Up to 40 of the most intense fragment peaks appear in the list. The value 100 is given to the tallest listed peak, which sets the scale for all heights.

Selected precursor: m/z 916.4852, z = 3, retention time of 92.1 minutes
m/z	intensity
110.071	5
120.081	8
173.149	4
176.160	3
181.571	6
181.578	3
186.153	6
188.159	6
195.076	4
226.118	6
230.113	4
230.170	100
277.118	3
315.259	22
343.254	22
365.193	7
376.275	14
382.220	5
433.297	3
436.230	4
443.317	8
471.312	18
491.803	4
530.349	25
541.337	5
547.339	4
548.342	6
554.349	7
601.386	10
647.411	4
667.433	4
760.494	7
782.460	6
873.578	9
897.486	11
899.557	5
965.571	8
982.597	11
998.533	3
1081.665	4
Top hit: [TMT6plex]-IQM[Oxidation]LDDTQEAFEVPQRAPGK[TMT6plex] [strong]
Modifications: a TMT 6/10/11-plex tag on the N-terminus, oxidation on M3 and a TMT 6/10/11-plex tag on K20
Formula: C114[13C]8H197N29[15N]2O38S
Monoisotopic mass: 2746.4366 Da
Cleavages seen: 8 of 19
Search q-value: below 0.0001
Organism: Mus musculus
Measured neutral mass: 2746.434 Da
Order taken from the database: M3-E12, P14-R16
Assignments:
mz,ion
230.170,tag ion
530.349,y3
315.259,a1
343.254,b1
471.312,b2
376.275,y1
982.597,y7
897.486,b6-CH4SO
601.386,y4
965.571,y7-NH3
443.317,a2
120.081,immonium F
554.349,b3-CH4SO
782.460,b5-CH4SO
226.118,internal-PQ
541.337,y8(2+)
382.220,internal-PQR
230.113,internal-TQ
491.803,y7(2+)
1081.665,y8
667.433,b4-CH4SO
433.297,y2
998.533,b7-CH4SO
277.118,internal-FE

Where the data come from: The sample comes from Mus musculus. Sample conditions: strain: C57BL/6J background; material: hippocampus; time: postnatal day 20; extract: total proteome (phospho-enrichment flow-through), high-pH reversed-phase fraction; tmt mix: 5 control and 5 Ndr1/2 double knockout hippocampi; fraction: high-pH fraction 4. The peptides result from digestion with trypsin. The instrument was Orbitrap Eclipse, and the fragmentation method was HCD.